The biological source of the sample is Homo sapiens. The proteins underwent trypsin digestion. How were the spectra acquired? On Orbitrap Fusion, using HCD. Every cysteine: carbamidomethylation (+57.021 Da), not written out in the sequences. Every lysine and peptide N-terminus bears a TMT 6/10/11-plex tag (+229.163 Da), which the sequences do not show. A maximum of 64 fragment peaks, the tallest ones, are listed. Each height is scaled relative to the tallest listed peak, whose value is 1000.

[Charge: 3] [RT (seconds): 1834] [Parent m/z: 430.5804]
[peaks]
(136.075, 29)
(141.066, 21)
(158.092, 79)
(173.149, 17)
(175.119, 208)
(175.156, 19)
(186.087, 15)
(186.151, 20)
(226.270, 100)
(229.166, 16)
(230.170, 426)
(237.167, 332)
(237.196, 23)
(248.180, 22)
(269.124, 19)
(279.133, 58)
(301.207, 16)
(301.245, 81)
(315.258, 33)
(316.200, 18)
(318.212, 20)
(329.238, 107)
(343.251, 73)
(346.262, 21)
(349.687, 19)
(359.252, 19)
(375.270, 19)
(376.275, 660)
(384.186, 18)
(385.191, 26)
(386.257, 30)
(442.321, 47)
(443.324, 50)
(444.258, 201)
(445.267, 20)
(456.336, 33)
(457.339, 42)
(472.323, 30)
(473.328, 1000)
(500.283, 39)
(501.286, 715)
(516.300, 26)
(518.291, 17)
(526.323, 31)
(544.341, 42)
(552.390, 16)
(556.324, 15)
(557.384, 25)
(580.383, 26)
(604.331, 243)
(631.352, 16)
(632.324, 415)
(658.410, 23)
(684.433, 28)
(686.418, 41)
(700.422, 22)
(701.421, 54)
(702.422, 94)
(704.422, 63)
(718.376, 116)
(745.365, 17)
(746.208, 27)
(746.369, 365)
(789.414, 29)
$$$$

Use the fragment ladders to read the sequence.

The precursor has m/z 430.5804 and charge 3+, which gives a neutral mass of 1288.719 Da.

y series (read from the C-terminus; start 19.018, water plus a proton):
y1 376.275: +357.257 = K(+229.16)
y2 473.328: +97.053 = P
y4 658.410: +185.082 = possibly A + N, or G + Q (order not shown)
Subtract the last y ion from the whole peptide (MH+): 631.32 = an unassigned stretch

Stepping through the b ions from the N-terminus, beginning from a proton (1.007):
b1 329.238: +328.231 = V with the terminal +229.16
b3 501.286: +172.048 = possibly D + G (order not shown)
b4 632.324: +131.038 = M
b5 746.369: +114.045 = N
MH+ - H2O - last b ion: 525.35 = an unassigned stretch

Across the two ladders, b 746.369 to the complement of y 473.328: 71.04 = A

Putting the steps together: V(172.048 Da)MNAPK. This is not a full sequence.

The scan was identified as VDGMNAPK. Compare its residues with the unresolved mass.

- DG: calculated 172.048, observed 172.048
The whole peptide comes to 1288.722 Da, against 1288.719 measured.

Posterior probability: 0.99
Annotated peaks: y2+ = 473.328, b3+ = 501.286, y1+ = 376.275, tag ion = 230.170, b4+ = 632.324, b5+ = 746.369, y2++ = 237.167, a4+ = 604.331, a5+ = 718.376, b1+ = 329.238, a1+ = 301.245, internal-NA-CO = 158.092, y4+ = 658.410, y1-NH3+ = 359.252, internal-NA = 186.087